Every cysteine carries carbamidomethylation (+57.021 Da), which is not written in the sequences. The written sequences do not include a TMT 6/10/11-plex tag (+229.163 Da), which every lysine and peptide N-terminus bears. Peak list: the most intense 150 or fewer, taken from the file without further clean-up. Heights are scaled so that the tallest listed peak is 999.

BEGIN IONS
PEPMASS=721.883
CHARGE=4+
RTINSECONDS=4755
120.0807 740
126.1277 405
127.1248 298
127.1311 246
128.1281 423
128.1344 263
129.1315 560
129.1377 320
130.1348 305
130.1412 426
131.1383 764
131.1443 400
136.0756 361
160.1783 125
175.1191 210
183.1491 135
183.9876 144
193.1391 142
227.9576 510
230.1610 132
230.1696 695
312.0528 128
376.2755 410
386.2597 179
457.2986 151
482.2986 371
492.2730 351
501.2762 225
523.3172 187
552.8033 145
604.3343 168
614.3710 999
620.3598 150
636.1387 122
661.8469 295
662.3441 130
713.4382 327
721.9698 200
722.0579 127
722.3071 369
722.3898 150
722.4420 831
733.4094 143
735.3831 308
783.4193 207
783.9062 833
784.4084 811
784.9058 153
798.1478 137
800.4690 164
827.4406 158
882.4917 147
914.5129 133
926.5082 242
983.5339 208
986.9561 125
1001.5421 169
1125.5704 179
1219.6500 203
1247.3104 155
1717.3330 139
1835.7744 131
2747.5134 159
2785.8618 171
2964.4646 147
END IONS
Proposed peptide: GVLDVSNSFAVPFDEDDKDK [99%]
Mods: only the fixed ones
Monoisotopic mass: 2883.5111 Da
Explained intensity: 62%
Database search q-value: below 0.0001
Taxon: Drosophila melanogaster
Order taken from the database: G1-V2, L3-D4, F9-A10, E15-D16, D17-D19
Assigned peaks:
* 614.3710 = b4
* 783.9062 = y9++
* 784.4084 = y9++ M+1
* 131.1383 = reporter
* 120.0807 = Imm-F
* 230.1696 = cleaved tag
* 129.1315 = reporter
* 130.1412 = reporter
* 128.1281 = reporter
* 376.2755 = y1
* 126.1277 = reporter
* 131.1443 = reporter
* 482.2986 = y4++
* 713.4382 = b5
* 129.1377 = reporter
* 735.3831 = y8++
* 130.1348 = reporter
* 127.1248 = reporter
* 661.8469 = y7++
* 128.1344 = reporter
* 127.1311 = reporter
* 983.5339 = b8-H2O
* 1219.6500 = b10
* 386.2597 = b2
* 1001.5421 = b8
* 604.3343 = y6++
* 800.4690 = b6
* 784.9058 = y9++ M+2
* 914.5129 = b7
* 662.3441 = y7++ M+1

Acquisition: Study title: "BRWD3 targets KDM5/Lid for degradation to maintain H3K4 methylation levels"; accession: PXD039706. Organism of origin: Drosophila melanogaster. Recorded for this sample: material: embryos; time: 18-24 h after egg laying; extract: anti-HA immunoprecipitation; mixed conditions: BRWD3-HA IP and Oregon-R control IP, 3 replicates each. Digestion enzyme: trypsin. Spectra were acquired by HCD fragmentation; the instrument was Orbitrap Fusion.